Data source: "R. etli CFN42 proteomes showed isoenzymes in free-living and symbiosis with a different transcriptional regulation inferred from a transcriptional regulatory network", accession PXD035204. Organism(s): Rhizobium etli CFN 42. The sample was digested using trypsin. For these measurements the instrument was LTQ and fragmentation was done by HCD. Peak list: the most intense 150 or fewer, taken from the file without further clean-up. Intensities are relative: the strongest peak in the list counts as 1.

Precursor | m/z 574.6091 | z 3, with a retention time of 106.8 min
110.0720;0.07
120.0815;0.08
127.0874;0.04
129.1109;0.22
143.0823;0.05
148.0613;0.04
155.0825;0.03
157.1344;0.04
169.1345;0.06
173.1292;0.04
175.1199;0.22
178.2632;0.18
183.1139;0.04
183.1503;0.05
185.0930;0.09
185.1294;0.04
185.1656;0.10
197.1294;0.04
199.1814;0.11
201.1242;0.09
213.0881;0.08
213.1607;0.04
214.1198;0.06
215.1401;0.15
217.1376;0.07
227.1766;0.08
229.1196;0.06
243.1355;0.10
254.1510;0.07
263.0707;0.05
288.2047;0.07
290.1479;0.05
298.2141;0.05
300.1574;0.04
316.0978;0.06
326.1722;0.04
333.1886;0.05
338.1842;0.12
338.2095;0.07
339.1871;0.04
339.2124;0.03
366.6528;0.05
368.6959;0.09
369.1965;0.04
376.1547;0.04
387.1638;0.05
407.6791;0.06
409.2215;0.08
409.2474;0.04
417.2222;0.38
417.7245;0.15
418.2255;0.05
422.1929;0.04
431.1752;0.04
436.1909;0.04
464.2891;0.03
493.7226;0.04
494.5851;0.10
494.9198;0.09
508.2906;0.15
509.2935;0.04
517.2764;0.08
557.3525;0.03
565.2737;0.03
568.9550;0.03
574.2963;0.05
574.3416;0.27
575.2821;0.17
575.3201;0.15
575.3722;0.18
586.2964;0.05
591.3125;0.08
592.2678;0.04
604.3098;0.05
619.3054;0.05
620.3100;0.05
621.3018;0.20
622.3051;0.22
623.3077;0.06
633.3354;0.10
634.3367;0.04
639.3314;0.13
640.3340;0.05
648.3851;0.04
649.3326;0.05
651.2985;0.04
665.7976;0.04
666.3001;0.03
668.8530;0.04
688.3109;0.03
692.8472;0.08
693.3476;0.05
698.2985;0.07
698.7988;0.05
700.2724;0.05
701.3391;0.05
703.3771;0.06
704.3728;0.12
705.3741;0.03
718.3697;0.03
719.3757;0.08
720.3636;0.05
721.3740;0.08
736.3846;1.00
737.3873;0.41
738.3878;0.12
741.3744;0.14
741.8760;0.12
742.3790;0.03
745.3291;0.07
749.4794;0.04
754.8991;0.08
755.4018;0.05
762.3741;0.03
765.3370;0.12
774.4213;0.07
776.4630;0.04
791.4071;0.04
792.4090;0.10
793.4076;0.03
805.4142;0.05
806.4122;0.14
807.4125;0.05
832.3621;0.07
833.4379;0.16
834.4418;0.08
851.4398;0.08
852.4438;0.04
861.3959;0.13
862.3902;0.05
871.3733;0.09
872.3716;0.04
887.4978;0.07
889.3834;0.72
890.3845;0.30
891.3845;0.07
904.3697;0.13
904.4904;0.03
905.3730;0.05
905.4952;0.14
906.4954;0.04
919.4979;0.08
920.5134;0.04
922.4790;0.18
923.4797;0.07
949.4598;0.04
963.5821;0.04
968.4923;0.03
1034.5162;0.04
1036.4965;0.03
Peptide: DDRPFGGSGPPMVAYR [near certain, 99%]
Molecular formula: C75H112N22O23S
Calculated mass: 1720.7991 Da
Explained intensity: 39%
Bonds covered: 11 of 15
From protein: Insertion sequence transposase protein (RHE_CH00777, Q8KI12)
Position in protein: 288-303
Neutral mass: 1720.805 Da
Assignments: 120.0815 imm(F); 175.1199 y1; 338.1842 y2; 339.1871 y2 isotope; 368.6959 y6^2; 369.1965 y6^2 isotope; 387.1638 b3; 407.6791 b8-H2O^2; 409.2215 y3; 417.2222 y7^2; 417.7245 y7^2 isotope; 418.2255 y7^2 2nd isotope; 436.1909 b9-H2O^2; 493.7226 b10^2; 508.2906 y4; 509.2935 y4 isotope; 622.3051 y5-NH3; 623.3077 y5-NH3 isotope; 639.3314 y5; 640.3340 y5 isotope; 688.3109 b6; 736.3846 y6; 737.3873 y6 isotope; 738.3878 y6 2nd isotope; 745.3291 b7; 832.3621 b8; 833.4379 y7; 834.4418 y7 isotope; 871.3733 b9-H2O; 872.3716 b9-H2O isotope; 889.3834 b9; 890.3845 b9 isotope; 891.3845 b9 2nd isotope; 1034.5162 y10